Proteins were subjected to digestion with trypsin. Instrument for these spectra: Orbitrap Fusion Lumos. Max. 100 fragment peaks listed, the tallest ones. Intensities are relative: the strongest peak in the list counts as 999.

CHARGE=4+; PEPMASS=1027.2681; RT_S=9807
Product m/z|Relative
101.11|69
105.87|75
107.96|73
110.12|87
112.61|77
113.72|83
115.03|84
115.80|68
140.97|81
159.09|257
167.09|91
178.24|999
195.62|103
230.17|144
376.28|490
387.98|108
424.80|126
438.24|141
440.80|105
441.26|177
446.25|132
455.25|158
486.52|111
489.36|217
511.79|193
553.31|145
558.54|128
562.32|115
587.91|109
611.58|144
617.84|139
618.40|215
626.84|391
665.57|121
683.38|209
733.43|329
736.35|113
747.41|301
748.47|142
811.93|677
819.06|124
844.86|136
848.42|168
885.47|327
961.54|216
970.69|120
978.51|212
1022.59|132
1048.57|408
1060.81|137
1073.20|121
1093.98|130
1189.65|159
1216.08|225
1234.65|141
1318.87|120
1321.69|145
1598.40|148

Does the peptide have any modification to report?
Yes, list a TMT 6/10/11-plex tag on the N-terminus and a TMT 6/10/11-plex tag on K30.

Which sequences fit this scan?
[+229.1629]-IENVSHLTELQEFWMNDNLLESWSDLDELK[+229.1629]
ID confidence: 0.99

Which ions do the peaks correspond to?
376.28 is y(1), 489.36 is y(2), 618.40 is y(3), 733.43 is y(4), 961.54 is y(6), 1048.57 is y(7), 1234.65 is y(8), 1321.69 is y(9), 455.25 is b(6)^2+, 1022.59 is b(7), 511.79 is b(7)^2+, 562.32 is b(8)^2+, 626.84 is b(9)^2+, 683.38 is b(10)^2+, 747.41 is b(11)^2+, 811.93 is b(12)^2+, 885.47 is b(13)^2+, 978.51 is b(14)^2+, 446.25 is b(6)-H2O^2+, 553.31 is b(8)-H2O^2+, 159.09 is immonium W, 230.17 is intact tag